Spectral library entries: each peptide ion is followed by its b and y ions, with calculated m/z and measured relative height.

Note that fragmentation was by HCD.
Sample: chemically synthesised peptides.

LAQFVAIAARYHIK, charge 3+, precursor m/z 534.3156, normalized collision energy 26
147.113 3 y1
185.128 32 b2
260.197 3 y2
313.187 15 b3
429.751 5 y7 2+
460.255 3 b4
486.293 5 y8 2+
521.811 24 y9 2+
559.324 2 b5
571.346 29 y10 2+
644.880 75 y11 2+
671.375 2 b12 2+
708.909 100 y12 2+
744.428 50 y13 2+
858.494 2 y7
1042.616 1 y9

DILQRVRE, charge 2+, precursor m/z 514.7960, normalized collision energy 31
148.060 2 y1
229.118 20 b2
280.169 1 y4 2+
304.162 3 y2
342.202 3 b3
344.198 3 y5 2+
400.741 8 y6 2+
403.230 7 y3
441.269 17 b7 2+
457.283 100 y7 2+
626.362 5 b5
687.390 2 y5
725.430 3 b6
800.474 2 y6

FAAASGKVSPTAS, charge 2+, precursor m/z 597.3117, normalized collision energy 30
106.050 6 y1
177.087 15 y2
219.113 100 b2
278.135 1 y3
290.150 60 b3
361.187 11 b4
375.187 20 y4
448.219 4 b5
458.748 2 b10 2+
462.219 9 y5
509.272 4 b11 2+
544.790 2 b12 2+
633.336 2 b7
689.383 2 y7
732.404 5 b8
746.404 17 y8
819.436 10 b9
833.436 35 y9
904.473 23 y10
975.511 38 y11
1017.536 6 b11
1046.548 6 y12

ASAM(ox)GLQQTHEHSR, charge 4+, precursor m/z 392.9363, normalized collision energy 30
159.076 37 b2
175.119 55 y1
262.151 42 y2
333.159 62 y5 2+
377.149 8 b4
383.683 33 y6 2+
399.210 78 y3
434.170 13 b5
447.211 7 y11 3+
511.742 12 y8 2+
528.253 100 y4
568.284 10 y9 2+
596.794 47 y10 2+
665.311 60 y5
766.359 42 y6
894.418 12 y7

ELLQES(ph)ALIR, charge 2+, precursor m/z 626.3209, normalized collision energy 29
175.119 75 y1
243.134 100 b2
288.203 47 y2
320.165 16 y5 2+
356.218 22 b3
401.287 35 y3
448.716 32 y7 2+
472.324 41 y4
505.258 49 y8 2+
639.323 44 y5
768.365 41 y6
1009.508 63 y8

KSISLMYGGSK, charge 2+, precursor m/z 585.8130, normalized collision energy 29
147.113 11 y1
216.134 12 b2
234.145 6 y2
291.166 5 y3
329.218 9 b3
348.188 18 y4
416.250 3 b4
511.251 22 y5
529.334 4 b5
642.292 26 y6
660.375 3 b6
755.376 17 y7
823.438 3 b7
842.408 67 y8
937.481 5 b9
955.492 48 y9
1024.513 15 b10
1042.524 100 y10

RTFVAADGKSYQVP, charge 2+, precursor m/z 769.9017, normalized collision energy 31
116.071 26 y1
215.139 17 y2
405.224 16 b3
473.759 7 b9 2+
504.293 46 b4
517.275 26 b10 2+
575.330 43 b5
598.807 14 b11 2+
646.367 44 b6
662.836 48 b12 2+
712.370 100 b13 2+
761.394 95 b7
818.416 43 b8
946.510 42 b9
1033.542 12 b10
1196.606 15 b11
1324.664 10 b12

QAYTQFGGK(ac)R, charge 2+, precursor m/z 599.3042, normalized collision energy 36
175.119 26 y1
200.103 23 b2
345.224 2 y2
363.166 16 b3
402.246 11 y3
459.267 73 y4
606.336 100 y5
734.394 53 y6
835.442 72 y7
998.505 86 y8
1069.542 16 y9

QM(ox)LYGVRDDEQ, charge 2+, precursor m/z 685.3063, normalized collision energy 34
147.076 32 y1
276.101 33 b2
389.185 6 b3
490.237 2 b8 2+
609.270 2 b5
612.272 5 b10 2+
662.274 22 y5
761.342 10 y6
818.364 100 y7
981.427 83 y8
1094.511 79 y9
1223.536 3 b10
1241.547 3 y10

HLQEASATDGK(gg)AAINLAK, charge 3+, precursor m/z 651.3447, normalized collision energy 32
147.113 20 y1
218.150 26 y2
251.150 42 b2
290.148 3 b5 2+
331.234 12 y3
333.664 3 b6 2+
379.209 8 b3
419.706 3 b8 2+
445.277 26 y4
471.790 10 y8 2+
500.301 8 y9 2+
508.251 21 b4
557.814 3 y10 2+
558.361 21 y5
579.289 28 b5
608.338 4 y11 2+
626.799 3 b11 2+
629.398 45 y6
666.321 24 b6
697.837 2 b13 2+
700.435 100 y7
737.358 27 b7
754.379 4 b14 2+
787.413 2 y15 2+
811.400 4 b15 2+
838.405 14 b8
851.442 3 y16 2+
942.573 6 y8
953.432 22 b9
999.595 17 y9
1010.454 12 b10
1114.621 12 y10
1215.669 6 y11
1286.706 2 y12
1373.738 2 y13

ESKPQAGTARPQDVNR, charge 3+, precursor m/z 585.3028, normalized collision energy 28
175.119 1 y1
345.177 1 b3
442.738 2 y7 2+
557.292 7 y10 2+
592.810 9 y11 2+
656.839 5 y12 2+
705.366 100 y13 2+
769.413 2 y14 2+

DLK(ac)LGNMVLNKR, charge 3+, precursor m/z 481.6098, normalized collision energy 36
175.119 31 y1
229.118 11 b2
265.674 3 y4 2+
303.214 8 y2
315.208 3 y5 2+
380.729 8 y6 2+
399.224 36 b3
417.257 28 y3
437.750 6 y7 2+
466.261 23 y8 2+
512.308 2 b4
522.803 16 y9 2+
530.341 100 y4
607.856 7 y10 2+
629.409 62 y5
683.372 2 b6
760.450 27 y6
814.413 4 b7
874.493 13 y7
913.481 1 b8
931.514 60 y8
1044.598 15 y9